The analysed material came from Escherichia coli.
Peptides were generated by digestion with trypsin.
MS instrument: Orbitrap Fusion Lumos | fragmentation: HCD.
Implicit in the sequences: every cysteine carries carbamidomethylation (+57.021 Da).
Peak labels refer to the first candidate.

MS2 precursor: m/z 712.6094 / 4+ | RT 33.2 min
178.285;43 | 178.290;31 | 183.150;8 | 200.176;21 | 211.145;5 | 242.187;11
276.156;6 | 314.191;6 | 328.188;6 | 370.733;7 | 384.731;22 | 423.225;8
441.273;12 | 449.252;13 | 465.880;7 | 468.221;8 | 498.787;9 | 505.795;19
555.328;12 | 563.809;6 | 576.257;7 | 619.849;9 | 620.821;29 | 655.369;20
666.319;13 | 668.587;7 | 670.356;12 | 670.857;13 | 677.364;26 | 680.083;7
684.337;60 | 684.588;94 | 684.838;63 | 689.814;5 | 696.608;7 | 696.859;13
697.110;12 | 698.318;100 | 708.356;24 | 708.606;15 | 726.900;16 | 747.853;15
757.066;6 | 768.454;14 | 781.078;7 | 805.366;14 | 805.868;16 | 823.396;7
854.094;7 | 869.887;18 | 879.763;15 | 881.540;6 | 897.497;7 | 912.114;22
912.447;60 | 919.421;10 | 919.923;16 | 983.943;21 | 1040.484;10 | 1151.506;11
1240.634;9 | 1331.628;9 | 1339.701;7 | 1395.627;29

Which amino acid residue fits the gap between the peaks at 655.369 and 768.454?
Gap of 113.085 observed, consistent with residue mass 113.084 for leucine or isoleucine (L/I).

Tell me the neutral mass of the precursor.
Applying (m/z − 1.00728) × 4 yields 2846.408 Da.

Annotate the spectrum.
276.16 y2 | 423.23 y3 | 468.22 y7 2+ | 1151.51 y9 | 576.26 y9 2+ | 1395.63 y11 | 698.32 y11 2+ | 465.88 y11 3+ | 747.85 y12 2+ | 805.37 y13 2+ | 869.89 y14 2+ | 919.42 y15 2+ | 983.94 y16 2+ | 1040.48 y17 2+ | 879.76 y22 3+ | 912.11 y23 3+ | 684.34 y23 4+ | 211.15 b2 | 655.37 b6 | 328.19 b6 2+ | 768.45 b7 | 384.73 b7 2+ | 881.54 b8 | 441.27 b8 2+ | 505.80 b9 2+ | 555.33 b10 2+ | 619.85 b11 2+ | 677.36 b12 2+ | 726.90 b13 2+ | 1331.63 y11-CH4SO | 666.32 y11-CH4SO 2+ | 183.15 a2 | 696.61 parent-CH4SO 4+ | 708.36 parent-NH3 4+ | 684.59 y23 4+ isotope | 684.84 y23 4+ 2nd isotope | 696.86 parent-CH4SO 4+ isotope | 697.11 parent-CH4SO 4+ 2nd isotope | 708.61 parent-NH3 4+ isotope | 805.87 y13 2+ isotope | 912.45 y23 3+ isotope | 919.92 y15 2+ isotope

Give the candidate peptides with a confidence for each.
  IPGIHHILEVEDVPFTDM(+15.99)HDIFEK, 99%